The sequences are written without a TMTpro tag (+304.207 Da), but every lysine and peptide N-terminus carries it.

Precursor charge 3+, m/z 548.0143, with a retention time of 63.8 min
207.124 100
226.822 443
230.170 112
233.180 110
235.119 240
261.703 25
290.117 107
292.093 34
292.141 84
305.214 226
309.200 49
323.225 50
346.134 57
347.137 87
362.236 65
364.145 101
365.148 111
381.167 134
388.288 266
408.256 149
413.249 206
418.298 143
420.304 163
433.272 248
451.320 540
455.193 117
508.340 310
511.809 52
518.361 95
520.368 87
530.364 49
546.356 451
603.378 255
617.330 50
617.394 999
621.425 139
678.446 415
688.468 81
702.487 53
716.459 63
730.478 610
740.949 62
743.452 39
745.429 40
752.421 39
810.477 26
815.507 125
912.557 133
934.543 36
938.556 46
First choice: GAIALPHGLGK 99%
Elemental formula: C63[13C]14H130N16[15N]4O18
Monoisotopic mass: 1641.0223 Da
Precursor mass error: -0.8 ppm
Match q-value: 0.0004
Stretches of unproven order: none
Fragment matches:
  207.12 int. PH-CO
  235.12 int. PH
  292.14 int. PHG
  305.21 tag ion
  362.24 b_1
  408.26 y_5++
  433.27 b_2
  451.32 y_1
  508.34 y_2
  518.36 a_3
  546.36 b_3
  617.39 b_4
  621.43 y_3
  678.45 y_4
  702.49 a_5
  730.48 b_5
  815.51 y_5
  912.56 y_6

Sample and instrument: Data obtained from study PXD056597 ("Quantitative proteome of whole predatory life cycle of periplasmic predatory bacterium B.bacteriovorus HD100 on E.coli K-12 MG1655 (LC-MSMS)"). Organism of origin: Bdellovibrio bacteriovorus HD100. Sample details: strain: HD100 and K-12 MG1655; material: cell pellet; genotype: wild type; medium: Ca/HEPES buffer. Proteolysis: trypsin. MS/MS acquired on Orbitrap Fusion Lumos.